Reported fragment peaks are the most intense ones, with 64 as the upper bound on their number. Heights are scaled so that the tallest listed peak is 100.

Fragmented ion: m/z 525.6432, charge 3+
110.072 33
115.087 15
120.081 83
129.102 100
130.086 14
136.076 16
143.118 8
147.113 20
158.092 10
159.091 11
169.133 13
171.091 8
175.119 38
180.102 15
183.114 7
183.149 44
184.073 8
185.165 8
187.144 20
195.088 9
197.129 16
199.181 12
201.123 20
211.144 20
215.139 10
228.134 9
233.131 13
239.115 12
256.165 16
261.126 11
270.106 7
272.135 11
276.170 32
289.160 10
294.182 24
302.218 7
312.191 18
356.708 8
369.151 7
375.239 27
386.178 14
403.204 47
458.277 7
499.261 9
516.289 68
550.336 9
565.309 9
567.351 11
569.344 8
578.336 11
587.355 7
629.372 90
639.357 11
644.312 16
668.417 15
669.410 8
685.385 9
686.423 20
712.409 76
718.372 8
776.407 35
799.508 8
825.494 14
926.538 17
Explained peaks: 175.119 = y1, 289.160 = y2, 403.204 = y3, 516.289 = y4, 629.372 = y5, 776.407 = y6, 276.170 = b2, 375.239 = b3, 686.423 = b6, 799.508 = b7, 158.092 = y1-NH3, 272.135 = y2-NH3, 386.178 = y3-NH3, 499.261 = y4-NH3, 712.409 = y6-CH4SO, 825.494 = y7-CH4SO, 926.538 = y8-CH4SO, 228.134 = b4-NH3++, 668.417 = b6-H2O, 169.133 = internal VP-CO, 183.149 = internal PI-CO, 187.144 = internal IT-CO, 197.129 = internal VP, 211.144 = internal PI, 215.139 = internal IT, 233.131 = internal IM(ox)-CO, 261.126 = internal IM(ox), 294.182 = internal PIT-H2O, 312.191 = internal PIT, 120.081 = F immonium
Peptide call: FKVPITIM(ox)LINNR
How sure: 98%
Lower-ranked matches: none
Modified residues: oxidation on M8
Chemical formula: C72H123N19O18S
Intensity explained: 63%
Backbone bonds with an ion: 9 of 12
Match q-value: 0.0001
Source protein: Pyruvate decarboxylase (cfp, P33287)
Location: 460-472
Precursor neutral mass: 1573.908 Da
Order not fixed by the main ion series: F1-K2, P4-T6

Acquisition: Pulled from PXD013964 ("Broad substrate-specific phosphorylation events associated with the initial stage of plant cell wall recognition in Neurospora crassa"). Biological source: Neurospora crassa. Experimental condition: strain: FGSC 2489; genotype: wild type; medium: Vogel's salts, pre-grown on 2% sucrose; treatment: glucomannodextrins; dose: 2 mM; time: 2 minute. The proteins had been digested by trypsin. Spectra from Q Exactive.